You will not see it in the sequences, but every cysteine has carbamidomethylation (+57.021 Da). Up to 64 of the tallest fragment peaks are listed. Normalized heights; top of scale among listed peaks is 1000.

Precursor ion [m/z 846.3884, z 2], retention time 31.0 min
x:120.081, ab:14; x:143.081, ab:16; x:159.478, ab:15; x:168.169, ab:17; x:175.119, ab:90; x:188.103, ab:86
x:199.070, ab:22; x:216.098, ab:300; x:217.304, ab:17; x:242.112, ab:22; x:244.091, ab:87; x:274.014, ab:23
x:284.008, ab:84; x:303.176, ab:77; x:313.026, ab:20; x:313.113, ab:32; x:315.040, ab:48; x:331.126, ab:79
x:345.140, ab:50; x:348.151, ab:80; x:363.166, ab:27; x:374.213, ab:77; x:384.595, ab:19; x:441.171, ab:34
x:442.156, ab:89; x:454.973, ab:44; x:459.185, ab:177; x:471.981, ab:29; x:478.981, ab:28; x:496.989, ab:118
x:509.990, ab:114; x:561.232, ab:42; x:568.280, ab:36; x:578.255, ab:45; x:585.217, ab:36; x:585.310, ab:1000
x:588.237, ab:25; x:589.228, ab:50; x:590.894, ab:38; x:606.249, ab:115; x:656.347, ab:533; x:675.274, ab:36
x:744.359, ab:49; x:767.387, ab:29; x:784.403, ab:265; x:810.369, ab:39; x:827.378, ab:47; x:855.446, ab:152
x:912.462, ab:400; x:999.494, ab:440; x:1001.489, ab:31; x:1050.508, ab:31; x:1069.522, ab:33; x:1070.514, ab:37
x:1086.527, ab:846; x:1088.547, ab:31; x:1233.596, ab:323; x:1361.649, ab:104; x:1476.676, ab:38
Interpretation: NTDQFSSGAQAPNAQR
Reliability: very high
Other contenders: nothing close
Calculated monoisotopic mass: 1690.7659 Da
Precursor error: -2.2 ppm
Backbone bonds with an ion: 13 of 15
Organism: Homo sapiens
Measured neutral mass: 1690.762 Da
Residues whose order the peaks leave open: N1-T2, P12-N13
Fragment annotation:
y1: 175.119
y2: 303.176
y3: 374.213
y5: 585.310
y6: 656.347
y7: 784.403
y8: 855.446
y9: 912.462
y10: 999.494
y11: 1086.527
y12: 1233.596
y13: 1361.649
y14: 1476.676
b2: 216.098
b3: 331.126
b4: 459.185
b5: 606.249
y5-NH3: 568.280
y7-NH3: 767.387
b2-NH3: 199.070
b3-H2O: 313.113
b4-H2O: 441.171
b4-NH3: 442.156
b5-H2O: 588.237
b5-NH3: 589.228
b6-H2O: 675.274
a2: 188.103
a5: 578.255
int DQ: 244.091
int TDQ: 345.140
int QFS: 363.166
imm F: 120.081

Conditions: The sample under study is from Homo sapiens. Tandem mass spectra were obtained by HCD.